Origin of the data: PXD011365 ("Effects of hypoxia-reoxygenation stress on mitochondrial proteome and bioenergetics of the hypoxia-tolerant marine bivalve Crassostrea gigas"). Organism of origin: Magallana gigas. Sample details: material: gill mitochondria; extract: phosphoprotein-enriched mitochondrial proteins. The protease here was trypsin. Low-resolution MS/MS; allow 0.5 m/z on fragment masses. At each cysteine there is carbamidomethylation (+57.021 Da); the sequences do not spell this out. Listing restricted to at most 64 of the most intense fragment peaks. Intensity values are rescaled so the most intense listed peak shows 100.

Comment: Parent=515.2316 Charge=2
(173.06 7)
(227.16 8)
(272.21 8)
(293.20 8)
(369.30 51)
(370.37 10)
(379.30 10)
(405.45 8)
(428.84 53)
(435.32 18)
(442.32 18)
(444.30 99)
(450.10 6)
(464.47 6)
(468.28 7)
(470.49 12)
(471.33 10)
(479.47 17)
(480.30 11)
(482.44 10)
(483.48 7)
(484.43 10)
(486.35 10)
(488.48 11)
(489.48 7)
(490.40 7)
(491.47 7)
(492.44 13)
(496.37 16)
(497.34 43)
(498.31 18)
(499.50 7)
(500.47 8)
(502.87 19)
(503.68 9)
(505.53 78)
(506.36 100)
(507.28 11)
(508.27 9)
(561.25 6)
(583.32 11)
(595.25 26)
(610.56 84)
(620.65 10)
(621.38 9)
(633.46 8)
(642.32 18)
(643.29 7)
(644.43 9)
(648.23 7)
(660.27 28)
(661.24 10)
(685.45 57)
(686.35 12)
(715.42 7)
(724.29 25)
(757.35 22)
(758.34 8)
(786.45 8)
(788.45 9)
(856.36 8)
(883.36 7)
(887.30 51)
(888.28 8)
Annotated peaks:
y3 379.30
y5 595.25
y6 724.29
y7 887.30
y7^2+ 444.30
b8 883.36
b4 or y7-H2O^2+ 435.32
parent-H2O^2+ 506.36
y7 iso1 888.28
ID: AAYESEMTK
Match probability: 99%
Monoisotopic mass: 1028.4485 Da
Intensity explained: 28%
Cleavages seen: 5 of 8
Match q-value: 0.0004